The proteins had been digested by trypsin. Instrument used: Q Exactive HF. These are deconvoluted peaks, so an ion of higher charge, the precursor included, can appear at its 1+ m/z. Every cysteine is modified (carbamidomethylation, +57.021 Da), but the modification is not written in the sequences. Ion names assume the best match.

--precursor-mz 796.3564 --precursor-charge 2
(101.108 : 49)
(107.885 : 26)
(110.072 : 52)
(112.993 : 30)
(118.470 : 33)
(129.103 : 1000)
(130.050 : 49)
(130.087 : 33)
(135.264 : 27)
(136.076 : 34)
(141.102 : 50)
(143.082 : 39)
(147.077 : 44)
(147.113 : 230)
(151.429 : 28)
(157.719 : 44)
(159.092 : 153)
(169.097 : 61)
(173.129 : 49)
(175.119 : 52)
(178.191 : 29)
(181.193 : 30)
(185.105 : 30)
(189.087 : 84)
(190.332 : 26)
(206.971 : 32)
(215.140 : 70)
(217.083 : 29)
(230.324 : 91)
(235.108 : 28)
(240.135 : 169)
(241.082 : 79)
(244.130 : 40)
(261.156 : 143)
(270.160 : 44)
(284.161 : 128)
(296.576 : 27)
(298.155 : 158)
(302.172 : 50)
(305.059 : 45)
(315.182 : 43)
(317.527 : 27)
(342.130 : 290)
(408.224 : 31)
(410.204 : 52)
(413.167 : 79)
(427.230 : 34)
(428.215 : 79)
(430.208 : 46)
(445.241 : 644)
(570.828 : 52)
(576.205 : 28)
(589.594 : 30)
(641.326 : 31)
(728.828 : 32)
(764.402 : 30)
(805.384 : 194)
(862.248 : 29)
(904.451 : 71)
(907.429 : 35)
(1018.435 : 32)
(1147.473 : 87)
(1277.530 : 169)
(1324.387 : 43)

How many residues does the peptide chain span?
A total of 13 residues.

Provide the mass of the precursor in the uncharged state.
The value is 1590.698 Da, the product of (m/z − 1.00728) and 2.

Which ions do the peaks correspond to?
129.10  y1-H2O
445.24  y4
147.11  y1
1277.53  y11
298.16  b2-NH3
159.09  immonium W
261.16  y2
1147.47  b9
428.22  y4-NH3
101.11  a1
430.21  b3
315.18  b2
244.13  y2-NH3
427.23  y4-H2O
130.09  y1-NH3
1018.44  b8

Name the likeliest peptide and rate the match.
1. KWDAQMEEEPSNK, 99%

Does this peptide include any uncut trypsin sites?
1 missed, following K1.